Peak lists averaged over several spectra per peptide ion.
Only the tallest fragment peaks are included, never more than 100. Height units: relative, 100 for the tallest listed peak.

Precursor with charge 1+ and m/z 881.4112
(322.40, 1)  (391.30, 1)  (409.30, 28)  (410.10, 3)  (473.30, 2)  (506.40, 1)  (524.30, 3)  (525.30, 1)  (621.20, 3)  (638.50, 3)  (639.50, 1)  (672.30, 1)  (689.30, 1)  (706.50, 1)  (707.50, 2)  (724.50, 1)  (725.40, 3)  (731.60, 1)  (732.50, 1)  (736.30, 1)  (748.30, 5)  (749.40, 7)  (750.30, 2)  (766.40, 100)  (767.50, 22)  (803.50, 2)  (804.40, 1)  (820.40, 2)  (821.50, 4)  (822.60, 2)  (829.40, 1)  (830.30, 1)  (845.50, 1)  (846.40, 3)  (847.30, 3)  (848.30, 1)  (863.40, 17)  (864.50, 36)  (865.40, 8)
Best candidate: DKNDSFR
Confidence: very high
Mods: none; Elemental formula: C36H56N12O14; Backbone bonds with an ion: 3 of 6; Protein match: Citrate synthase (gltA, P0ABH7); Position in protein: 294-300; Species: Escherichia coli
Peak identities:
409.30: y3
410.10: y3 isotope
524.30: y4
525.30: y4 isotope
766.40: y6
767.50: y6 isotope
863.40: precursor-H2O
864.50: precursor-NH3

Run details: In terms of species, the sample is from Escherichia coli. Fragmentation by CID. Fragment m/z values are accurate only to about 0.5.